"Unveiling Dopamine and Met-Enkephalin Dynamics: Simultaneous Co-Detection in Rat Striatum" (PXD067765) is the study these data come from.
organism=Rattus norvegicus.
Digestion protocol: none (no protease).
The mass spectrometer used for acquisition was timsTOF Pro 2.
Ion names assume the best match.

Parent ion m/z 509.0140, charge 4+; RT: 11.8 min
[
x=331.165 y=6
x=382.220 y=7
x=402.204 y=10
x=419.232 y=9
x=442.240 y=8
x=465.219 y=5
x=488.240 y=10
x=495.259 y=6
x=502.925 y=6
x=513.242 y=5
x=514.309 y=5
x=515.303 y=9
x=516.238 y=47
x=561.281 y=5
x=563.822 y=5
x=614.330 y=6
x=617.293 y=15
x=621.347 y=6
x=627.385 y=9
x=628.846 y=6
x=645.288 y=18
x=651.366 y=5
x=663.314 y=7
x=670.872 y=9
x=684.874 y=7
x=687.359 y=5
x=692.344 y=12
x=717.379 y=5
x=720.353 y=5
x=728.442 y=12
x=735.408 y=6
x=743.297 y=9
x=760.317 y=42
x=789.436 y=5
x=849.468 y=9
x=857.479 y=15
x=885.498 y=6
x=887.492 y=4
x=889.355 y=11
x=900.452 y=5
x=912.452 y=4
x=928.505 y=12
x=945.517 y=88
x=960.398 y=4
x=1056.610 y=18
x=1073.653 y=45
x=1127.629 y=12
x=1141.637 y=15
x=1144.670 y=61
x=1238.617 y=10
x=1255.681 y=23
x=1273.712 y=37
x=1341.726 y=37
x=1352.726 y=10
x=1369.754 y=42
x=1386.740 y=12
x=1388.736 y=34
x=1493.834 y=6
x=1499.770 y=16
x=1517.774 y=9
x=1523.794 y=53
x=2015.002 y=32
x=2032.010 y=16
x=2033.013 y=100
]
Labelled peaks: {"2033.013": "precursor+", "945.517": "y8+", "1144.670": "y10+", "516.238": "b5+", "1073.653": "y9+", "760.317": "b7+", "1273.712": "y11+", "1388.736": "y12+", "1255.681": "y11-H2O+", "645.288": "b6+", "1056.610": "y9-NH3+", "1499.770": "y13-H2O+", "857.479": "y7-NH3+", "617.293": "a6+", "728.442": "y6-NH3+", "928.505": "y8-NH3+", "1127.629": "y10-NH3+", "889.355": "b8+", "402.204": "b4+", "627.385": "y5-NH3+", "1517.774": "y13+", "743.297": "b7-NH3+", "382.220": "y10+++", "628.846": "y11-NH3++", "331.165": "b3+", "514.309": "y4-NH3+", "563.822": "y10-H2O++", "960.398": "b9+"}
Potential peptides:
1. RSSANEDEAKAETIRSLR (90%)
Mods: none
Theoretical neutral mass: 2032.0297 Da
Error: -1.4 ppm
Share of listed intensity explained: 62%
Bond coverage: 8 of 17
Order not fixed by the main ion series: R1-S3, A11-R18